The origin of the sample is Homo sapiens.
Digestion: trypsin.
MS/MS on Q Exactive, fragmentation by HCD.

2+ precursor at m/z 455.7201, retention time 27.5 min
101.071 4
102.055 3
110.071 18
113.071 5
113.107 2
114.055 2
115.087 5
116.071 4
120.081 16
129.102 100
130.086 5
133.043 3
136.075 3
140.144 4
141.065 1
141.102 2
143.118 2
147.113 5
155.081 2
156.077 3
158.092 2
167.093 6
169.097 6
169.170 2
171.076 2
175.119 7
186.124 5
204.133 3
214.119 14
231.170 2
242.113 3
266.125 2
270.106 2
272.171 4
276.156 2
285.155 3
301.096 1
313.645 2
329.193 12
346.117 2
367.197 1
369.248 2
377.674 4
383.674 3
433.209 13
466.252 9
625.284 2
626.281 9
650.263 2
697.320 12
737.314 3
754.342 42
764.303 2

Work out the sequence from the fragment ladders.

With a charge of 2+, the precursor at m/z 455.7201 amounts to 909.426 Da as a neutral molecule.

The y series is read from the C-terminus and starts from water plus a proton (19.018):
y1 175.119: +156.101 = R
y2 272.171: +97.052 = P
y3 329.193: +57.022 = G
y4 466.252: +137.059 = H
y5 626.281: +160.029 = C(+57.02)
y6 697.320: +71.039 = A
y7 754.342: +57.022 = G
MH+ minus the last y ion: 156.09 = V with the terminal +57.02

b-ion ladder, read starting at the N-terminus, from a single proton (1.007):
b2 214.119: +213.112 = a gap, perhaps G + R, or N + V
b3 285.155: +71.036 = A

[Carbamidomethyl]-VGAC[Carbamidomethyl]HGPR, calculated mass 909.424 Da, is the peptide that was matched.

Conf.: 85%
Peak labels:
immonium H 110.07
a1 129.10
immonium C(cam) 133.04
int GP 155.08
y1-NH3 158.09
y1 175.12
a2 186.12
b2 214.12
y2 272.17
b3 285.16
y5(2+) 313.65
y3 329.19
y7(2+) 377.67
y4 466.25
y5 626.28
y6 697.32
y7-NH3 737.31
y7 754.34